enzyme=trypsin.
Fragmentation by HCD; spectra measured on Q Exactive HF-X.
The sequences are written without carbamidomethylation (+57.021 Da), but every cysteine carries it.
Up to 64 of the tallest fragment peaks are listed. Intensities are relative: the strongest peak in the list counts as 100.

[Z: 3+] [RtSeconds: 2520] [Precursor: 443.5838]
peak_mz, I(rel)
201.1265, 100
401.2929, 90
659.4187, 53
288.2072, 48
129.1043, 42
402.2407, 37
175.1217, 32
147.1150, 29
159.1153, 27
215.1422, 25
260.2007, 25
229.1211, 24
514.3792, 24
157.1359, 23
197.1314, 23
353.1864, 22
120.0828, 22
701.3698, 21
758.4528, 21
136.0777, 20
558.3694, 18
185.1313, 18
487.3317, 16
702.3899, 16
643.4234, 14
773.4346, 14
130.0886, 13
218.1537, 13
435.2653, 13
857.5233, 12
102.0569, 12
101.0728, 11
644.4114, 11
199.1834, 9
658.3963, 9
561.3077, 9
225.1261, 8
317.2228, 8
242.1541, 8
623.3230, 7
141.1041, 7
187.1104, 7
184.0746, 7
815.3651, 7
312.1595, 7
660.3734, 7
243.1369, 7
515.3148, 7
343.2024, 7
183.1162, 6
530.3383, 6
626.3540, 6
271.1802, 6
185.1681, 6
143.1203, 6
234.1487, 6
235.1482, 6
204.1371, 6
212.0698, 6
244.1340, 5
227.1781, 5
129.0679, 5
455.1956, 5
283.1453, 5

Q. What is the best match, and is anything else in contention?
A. NNDKVDEIILR [99%]

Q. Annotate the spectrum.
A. {"175.1217": "y1+", "288.2072": "y2+", "401.2929": "y3+", "514.3792": "y4+", "643.4234": "y5+", "758.4528": "y6+", "857.5233": "y7+", "815.3651": "b7+", "271.1802": "y2-NH3+", "212.0698": "b2-NH3+", "455.1956": "b4-NH3+", "343.2024": "internal DKV", "102.0569": "Imm-E"}

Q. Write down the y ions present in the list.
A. y1, y2, y3, y4, y5, y6 and y7.

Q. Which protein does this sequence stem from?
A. Putative lipase/esterase (BTBSAS_150013, A0A2X0QFF0, Brochothrix thermosphacta), residues 259 to 269; it is shared, with other genes numbering 1.